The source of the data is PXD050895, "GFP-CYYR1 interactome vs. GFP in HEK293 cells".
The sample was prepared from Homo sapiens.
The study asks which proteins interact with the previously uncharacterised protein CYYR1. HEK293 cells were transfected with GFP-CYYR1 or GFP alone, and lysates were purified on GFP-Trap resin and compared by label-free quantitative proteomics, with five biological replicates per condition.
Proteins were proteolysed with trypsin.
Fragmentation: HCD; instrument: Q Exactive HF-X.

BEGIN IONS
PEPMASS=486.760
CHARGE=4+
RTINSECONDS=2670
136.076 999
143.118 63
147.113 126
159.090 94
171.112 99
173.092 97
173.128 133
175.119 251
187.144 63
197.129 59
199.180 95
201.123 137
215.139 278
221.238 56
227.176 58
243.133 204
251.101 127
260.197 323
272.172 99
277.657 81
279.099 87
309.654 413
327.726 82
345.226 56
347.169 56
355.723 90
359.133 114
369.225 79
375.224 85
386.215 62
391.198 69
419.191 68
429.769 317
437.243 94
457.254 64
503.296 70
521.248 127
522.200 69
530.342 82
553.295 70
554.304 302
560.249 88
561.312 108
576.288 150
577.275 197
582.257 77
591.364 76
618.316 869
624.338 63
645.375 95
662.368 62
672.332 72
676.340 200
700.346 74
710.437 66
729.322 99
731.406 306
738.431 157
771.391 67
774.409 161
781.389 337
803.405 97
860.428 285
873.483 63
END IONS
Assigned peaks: [(136.076, "imm Y"), (175.119, "y1"), (345.226, "y3"), (437.243, "y8++"), (530.342, "y5"), (561.312, "b5-H2O"), (576.288, "y10++"), (645.375, "y6"), (662.368, "b6-H2O"), (774.409, "y7"), (873.483, "y8")]
Peptide candidates:
- IQHLSTIDYVEDGKGIR, probability 90%
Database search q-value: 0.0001
From protein: FERM domain-containing protein 8 (FRMD8, Q9BZ67)
Residues: 414-430
Species: Homo sapiens